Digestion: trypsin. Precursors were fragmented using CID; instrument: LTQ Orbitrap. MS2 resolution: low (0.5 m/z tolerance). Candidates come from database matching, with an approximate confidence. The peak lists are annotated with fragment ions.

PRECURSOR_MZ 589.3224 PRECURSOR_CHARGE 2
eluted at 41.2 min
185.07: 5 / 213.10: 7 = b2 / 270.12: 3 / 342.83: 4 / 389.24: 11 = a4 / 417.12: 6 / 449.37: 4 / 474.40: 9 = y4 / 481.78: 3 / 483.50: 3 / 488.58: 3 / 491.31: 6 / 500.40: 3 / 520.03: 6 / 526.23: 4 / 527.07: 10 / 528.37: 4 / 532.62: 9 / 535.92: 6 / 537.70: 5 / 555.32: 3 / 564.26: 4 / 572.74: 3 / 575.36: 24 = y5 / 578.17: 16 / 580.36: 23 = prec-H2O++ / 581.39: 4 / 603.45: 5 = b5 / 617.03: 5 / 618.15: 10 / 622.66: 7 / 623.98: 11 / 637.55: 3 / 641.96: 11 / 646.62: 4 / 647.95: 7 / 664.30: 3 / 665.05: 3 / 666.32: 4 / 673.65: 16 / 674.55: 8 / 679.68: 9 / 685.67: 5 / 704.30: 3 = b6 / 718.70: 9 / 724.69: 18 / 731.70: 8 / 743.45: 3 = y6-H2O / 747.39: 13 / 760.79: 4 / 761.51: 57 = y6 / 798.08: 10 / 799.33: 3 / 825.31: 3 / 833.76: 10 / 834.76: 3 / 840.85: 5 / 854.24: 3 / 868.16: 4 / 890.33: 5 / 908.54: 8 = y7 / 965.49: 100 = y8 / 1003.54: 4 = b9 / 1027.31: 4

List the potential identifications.
LVGFWTDAIR [99%]

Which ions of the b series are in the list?
b2, b5, b6 and b9.

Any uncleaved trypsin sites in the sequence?
Missed cleavages: none.

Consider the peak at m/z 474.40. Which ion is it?
That's y4 at m/z 474.40, in other words the last 4 residues (DAIR), charge 1+.

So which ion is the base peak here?
The m/z 965.49 peak is y8, meaning the last 8 residues (GFWTDAIR), charge 1+.